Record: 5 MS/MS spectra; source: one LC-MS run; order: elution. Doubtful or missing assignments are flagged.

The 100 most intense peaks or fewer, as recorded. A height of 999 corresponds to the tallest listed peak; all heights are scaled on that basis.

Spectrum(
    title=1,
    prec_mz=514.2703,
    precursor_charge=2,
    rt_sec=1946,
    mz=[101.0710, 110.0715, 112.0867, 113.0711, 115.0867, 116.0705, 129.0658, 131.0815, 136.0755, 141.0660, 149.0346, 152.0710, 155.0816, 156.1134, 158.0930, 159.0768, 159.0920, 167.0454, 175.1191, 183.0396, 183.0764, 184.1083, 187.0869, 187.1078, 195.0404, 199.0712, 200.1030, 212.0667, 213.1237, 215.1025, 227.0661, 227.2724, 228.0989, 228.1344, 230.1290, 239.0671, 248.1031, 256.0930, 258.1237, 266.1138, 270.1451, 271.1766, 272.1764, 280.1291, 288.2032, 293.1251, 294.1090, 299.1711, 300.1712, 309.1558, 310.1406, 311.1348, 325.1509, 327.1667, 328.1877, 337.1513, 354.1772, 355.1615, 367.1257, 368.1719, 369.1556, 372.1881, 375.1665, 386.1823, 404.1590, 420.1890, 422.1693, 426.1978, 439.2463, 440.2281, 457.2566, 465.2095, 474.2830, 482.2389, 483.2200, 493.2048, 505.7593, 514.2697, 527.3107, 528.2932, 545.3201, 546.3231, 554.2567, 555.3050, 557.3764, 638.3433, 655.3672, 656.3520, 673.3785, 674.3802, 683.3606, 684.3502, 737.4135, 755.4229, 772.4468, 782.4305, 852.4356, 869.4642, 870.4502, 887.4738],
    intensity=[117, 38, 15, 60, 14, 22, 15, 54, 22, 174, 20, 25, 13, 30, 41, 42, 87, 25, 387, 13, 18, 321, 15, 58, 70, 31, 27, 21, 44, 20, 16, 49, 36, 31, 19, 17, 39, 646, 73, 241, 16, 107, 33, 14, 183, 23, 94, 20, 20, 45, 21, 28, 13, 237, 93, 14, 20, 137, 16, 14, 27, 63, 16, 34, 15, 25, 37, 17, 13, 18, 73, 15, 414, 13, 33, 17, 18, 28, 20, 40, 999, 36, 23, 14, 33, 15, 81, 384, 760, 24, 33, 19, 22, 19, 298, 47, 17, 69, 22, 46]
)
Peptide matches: {"GT(-h2o)DVQAWIR": "45%", "GTD(-h2o)VQAWIR": "40%"}
The peaks do not settle the modification site.
Peak annotations (first sequence):
101.0710	Q immonium
112.0867	R-17 immonium
113.0711	a2
141.0660	b2
158.0930	y1-17
159.0920	W immonium
175.1191	y1
187.1078	internal DV-28
199.0712	internal T(-h2o)D
200.1030	internal QA
215.1025	internal DV
228.0989	a3
228.1344	internal VQ
230.1290	internal AW-28
256.0930	b3
258.1237	internal AW
271.1766	y2-17
272.1764	internal WI-28
288.2032	y2
299.1711	internal VQA
300.1712	internal WI
327.1667	a4
337.1513	b4-18
355.1615	b4
386.1823	internal QAW
426.1978	internal T(-h2o)DVQ
457.2566	y3-17
465.2095	b5-18
474.2830	y3
483.2200	b5
505.7593	precursor-17^2
514.2697	precursor^2
527.3107	y4-18
528.2932	y4-17
545.3201	y4
546.3231	y4 iso1
554.2567	b6
656.3520	y5-17
673.3785	y5
674.3802	y5 iso1
755.4229	y6-17
772.4468	y6
869.4642	y7-18
870.4502	y7-17
887.4738	y7

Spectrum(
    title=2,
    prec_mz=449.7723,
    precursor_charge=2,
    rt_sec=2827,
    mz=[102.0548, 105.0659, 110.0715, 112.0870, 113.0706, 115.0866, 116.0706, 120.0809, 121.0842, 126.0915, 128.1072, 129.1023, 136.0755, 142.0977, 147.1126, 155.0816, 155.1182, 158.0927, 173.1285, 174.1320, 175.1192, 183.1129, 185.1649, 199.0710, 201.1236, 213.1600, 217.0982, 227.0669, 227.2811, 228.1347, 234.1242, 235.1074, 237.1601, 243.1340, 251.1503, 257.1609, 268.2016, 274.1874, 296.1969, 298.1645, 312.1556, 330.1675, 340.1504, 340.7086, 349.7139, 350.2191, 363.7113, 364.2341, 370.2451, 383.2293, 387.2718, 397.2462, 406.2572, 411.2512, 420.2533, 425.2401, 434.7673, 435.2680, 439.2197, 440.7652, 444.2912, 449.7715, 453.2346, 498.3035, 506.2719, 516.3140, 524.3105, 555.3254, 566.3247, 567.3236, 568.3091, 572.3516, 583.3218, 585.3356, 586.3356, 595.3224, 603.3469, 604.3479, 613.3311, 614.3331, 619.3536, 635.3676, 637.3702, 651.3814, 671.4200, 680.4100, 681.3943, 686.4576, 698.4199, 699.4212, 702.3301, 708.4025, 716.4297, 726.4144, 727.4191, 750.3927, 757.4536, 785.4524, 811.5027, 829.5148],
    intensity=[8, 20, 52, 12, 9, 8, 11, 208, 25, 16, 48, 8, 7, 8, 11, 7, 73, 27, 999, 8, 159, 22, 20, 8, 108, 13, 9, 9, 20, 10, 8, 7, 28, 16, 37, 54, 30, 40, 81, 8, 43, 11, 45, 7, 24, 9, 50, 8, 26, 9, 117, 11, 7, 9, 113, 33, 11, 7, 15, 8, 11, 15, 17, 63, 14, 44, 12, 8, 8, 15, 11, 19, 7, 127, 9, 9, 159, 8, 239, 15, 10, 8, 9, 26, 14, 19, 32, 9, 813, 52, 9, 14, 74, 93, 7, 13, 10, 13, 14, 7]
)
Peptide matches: {"SILS(-h2o)ELVR": "80%", "SILSE(-h2o)LVR": "10%"}
The peaks do not settle the modification site.
Peak annotations (first sequence):
102.0548	E immonium
112.0870	R-17 immonium
158.0927	y1-17
173.1285	a2
174.1320	a2 iso1
175.1192	y1
183.1129	b2-18
185.1649	internal LV-28
199.0710	internal S(-h2o)E
201.1236	b2
213.1600	internal LV
243.1340	internal EL
257.1609	y2-17
274.1874	y2
296.1969	b3-18
312.1556	internal LS(-h2o)E
340.7086	y6-18^2
349.7139	y6^2
350.2191	y6^2 iso1
370.2451	y3-17
383.2293	b4
387.2718	y3
397.2462	y7-18^2
406.2572	y7^2
425.2401	internal ILS(-h2o)E
440.7652	precursor-18^2
449.7715	precursor^2
498.3035	y4-18
516.3140	y4
567.3236	y5-18
568.3091	y5-17
585.3356	y5
586.3356	y5 iso1
680.4100	y6-18
681.3943	y6-17
698.4199	y6
699.4212	y6 iso1
811.5027	y7

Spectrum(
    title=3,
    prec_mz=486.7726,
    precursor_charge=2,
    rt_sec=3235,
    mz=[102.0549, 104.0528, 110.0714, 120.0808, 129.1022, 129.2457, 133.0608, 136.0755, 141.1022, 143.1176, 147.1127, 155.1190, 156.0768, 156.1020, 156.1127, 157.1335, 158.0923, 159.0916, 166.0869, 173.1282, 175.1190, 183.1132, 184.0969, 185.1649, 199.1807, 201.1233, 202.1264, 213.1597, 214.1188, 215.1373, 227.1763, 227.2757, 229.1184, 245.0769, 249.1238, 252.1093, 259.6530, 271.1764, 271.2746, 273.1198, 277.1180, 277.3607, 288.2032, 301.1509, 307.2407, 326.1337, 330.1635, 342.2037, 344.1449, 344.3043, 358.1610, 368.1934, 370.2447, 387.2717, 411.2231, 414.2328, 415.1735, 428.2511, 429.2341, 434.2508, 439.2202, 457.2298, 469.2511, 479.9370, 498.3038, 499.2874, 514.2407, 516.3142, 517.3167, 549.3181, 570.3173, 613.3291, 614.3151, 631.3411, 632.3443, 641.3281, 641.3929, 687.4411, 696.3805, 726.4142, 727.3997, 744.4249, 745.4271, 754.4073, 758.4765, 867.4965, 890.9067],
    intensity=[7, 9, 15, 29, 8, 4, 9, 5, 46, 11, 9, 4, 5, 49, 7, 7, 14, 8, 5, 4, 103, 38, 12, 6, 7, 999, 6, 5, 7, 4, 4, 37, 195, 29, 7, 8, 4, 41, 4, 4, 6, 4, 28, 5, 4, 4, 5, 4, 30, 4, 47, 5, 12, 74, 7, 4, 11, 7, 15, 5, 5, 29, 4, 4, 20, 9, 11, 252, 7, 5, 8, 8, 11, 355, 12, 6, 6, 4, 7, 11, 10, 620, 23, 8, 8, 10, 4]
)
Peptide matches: {"DILDEVIR": "99%"}
Cleavage: one end was not made by the enzyme
Residues the ladder does not order: D1-I2
Peak annotations:
102.0549	E immonium
158.0923	y1-17
175.1190	y1
185.1649	internal VI-28
199.1807	internal IL-28
201.1233	a2
202.1264	a2 iso1
213.1597	internal VI
227.1763	internal IL
229.1184	b2
245.0769	internal DE
271.1764	y2-17
288.2032	y2
326.1337	internal DEV-18
342.2037	b3
344.1449	internal DEV
358.1610	internal LDE
370.2447	y3-17
387.2717	y3
429.2341	a4
439.2202	b4-18
457.2298	b4
498.3038	y4-18
499.2874	y4-17
516.3142	y4
517.3167	y4 iso1
613.3291	y5-18
614.3151	y5-17
631.3411	y5
632.3443	y5 iso1
726.4142	y6-18
727.3997	y6-17
744.4249	y6
745.4271	y6 iso1

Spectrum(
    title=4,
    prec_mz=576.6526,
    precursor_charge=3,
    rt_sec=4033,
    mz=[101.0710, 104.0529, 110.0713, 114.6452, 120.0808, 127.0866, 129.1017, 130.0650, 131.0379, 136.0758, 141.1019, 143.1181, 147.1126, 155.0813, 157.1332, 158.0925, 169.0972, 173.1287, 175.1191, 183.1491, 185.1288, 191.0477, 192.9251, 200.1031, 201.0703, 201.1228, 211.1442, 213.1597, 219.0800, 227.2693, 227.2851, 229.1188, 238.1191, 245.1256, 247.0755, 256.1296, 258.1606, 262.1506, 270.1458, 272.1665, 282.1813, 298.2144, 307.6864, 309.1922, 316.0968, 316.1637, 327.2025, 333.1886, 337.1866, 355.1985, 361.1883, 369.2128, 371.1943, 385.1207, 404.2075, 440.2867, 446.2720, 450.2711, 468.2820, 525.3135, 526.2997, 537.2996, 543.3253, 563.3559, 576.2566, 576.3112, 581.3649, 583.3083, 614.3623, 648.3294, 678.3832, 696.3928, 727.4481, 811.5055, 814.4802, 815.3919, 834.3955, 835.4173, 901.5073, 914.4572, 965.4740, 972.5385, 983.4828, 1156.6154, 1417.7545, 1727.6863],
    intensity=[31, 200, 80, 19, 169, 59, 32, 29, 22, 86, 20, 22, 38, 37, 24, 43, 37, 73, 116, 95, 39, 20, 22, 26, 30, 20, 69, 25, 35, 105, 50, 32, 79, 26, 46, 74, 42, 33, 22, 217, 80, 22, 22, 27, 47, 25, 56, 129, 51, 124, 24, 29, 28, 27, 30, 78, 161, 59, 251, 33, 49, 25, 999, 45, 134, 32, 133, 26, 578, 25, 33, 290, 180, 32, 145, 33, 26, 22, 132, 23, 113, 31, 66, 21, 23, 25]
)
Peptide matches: {"PGTVLIDMSSIAPLASR": "99%"}
Residues the ladder does not order: P1-G2
Peak annotations:
104.0529	M immonium
127.0866	a2
141.1019	internal AP-28
155.0813	b2
157.1332	internal IA-28
158.0925	y1-17
169.0972	internal AP
173.1287	internal TV-28
175.1191	y1
183.1491	internal PL-28
185.1288	internal IA
201.0703	internal MS-18
201.1228	internal TV
211.1442	internal PL
213.1597	internal VL
219.0800	internal MS
229.1188	internal ID
238.1191	b3-18
245.1256	y2-17
247.0755	internal DM
256.1296	b3
262.1506	y2
272.1665	y5^2
282.1813	internal IAP
307.6864	y6^2
316.1637	y3-17
327.2025	a4
333.1886	y3
337.1866	b4-18
355.1985	b4
369.2128	internal SIAP
440.2867	a5
446.2720	y4
450.2711	b5-18
468.2820	b5
525.3135	y5-18
526.2997	y5-17
543.3253	y5
563.3559	b6-18
581.3649	b6
614.3623	y6
678.3832	b7-18
696.3928	b7
727.4481	y7
814.4802	y8
901.5073	y9
914.4572	b9
983.4828	b10-18

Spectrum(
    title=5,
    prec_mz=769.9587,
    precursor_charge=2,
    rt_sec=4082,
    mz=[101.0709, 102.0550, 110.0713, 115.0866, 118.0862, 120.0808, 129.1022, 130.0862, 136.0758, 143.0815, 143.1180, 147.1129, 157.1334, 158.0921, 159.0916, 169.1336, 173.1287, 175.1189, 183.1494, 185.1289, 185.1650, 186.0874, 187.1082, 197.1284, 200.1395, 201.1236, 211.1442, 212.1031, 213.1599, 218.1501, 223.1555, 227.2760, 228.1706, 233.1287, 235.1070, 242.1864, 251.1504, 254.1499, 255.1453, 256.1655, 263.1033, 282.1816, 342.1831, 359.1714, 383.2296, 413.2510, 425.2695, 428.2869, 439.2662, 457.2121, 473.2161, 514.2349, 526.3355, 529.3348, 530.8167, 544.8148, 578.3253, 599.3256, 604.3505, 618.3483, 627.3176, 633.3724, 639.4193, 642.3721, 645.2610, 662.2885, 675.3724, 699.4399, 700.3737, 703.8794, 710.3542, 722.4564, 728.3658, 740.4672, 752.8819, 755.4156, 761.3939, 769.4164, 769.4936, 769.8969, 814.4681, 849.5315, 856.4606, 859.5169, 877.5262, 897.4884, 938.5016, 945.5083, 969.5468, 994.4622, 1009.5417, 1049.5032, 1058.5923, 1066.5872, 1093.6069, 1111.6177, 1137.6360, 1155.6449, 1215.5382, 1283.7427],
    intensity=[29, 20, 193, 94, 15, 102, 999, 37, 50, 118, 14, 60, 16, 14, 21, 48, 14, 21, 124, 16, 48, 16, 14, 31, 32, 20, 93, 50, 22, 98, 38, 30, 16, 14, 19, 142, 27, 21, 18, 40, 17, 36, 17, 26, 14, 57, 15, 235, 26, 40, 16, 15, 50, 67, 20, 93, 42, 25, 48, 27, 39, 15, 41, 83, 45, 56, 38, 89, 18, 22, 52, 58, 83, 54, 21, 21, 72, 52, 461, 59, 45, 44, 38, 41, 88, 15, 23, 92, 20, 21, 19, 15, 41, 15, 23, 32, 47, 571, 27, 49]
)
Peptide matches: {"(carb)-VIKPIMDGLTPIAK": "90%"}
Residues the ladder does not order: P11-I12
Peak annotations:
115.0866	a1
129.1022	y1-18
130.0862	y1-17
143.0815	b1
147.1129	y1
200.1395	y2-18
201.1236	y2-17
218.1501	y2
228.1706	a2
256.1655	b2
282.1816	internal PIA
342.1831	internal PIM
383.2296	internal TPIA
428.2869	y4
457.2121	internal PIMD
514.2349	internal PIMDG
529.3348	y5
578.3253	y11^2
627.3176	internal PIMDGL
633.3724	y12-18^2
642.3721	y12^2
699.4399	y7
814.4681	y8
897.4884	b8
945.5083	y9
1058.5923	y10
1093.6069	b10-18
1111.6177	b10
1137.6360	y11-18
1155.6449	y11
1283.7427	y12

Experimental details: Cleavage enzyme: trypsin. Fragmented by HCD.